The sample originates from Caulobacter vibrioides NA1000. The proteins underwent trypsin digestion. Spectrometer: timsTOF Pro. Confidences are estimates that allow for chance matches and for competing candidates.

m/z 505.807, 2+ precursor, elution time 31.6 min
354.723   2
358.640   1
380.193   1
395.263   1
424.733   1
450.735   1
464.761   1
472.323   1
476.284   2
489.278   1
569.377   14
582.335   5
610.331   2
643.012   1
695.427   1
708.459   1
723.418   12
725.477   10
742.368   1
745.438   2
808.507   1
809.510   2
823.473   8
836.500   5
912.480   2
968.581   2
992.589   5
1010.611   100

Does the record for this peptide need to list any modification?
Nope.

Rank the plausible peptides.
GLDRPALLR (confidence 99%)

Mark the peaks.
parent: 1010.611
y5: 569.377
b7: 723.418
y6: 725.477
y7-NH3: 823.473
b8: 836.500
a6: 582.335
b6: 610.331
y6-NH3: 708.459
a8: 808.507
int. PALL: 395.263
y4: 472.323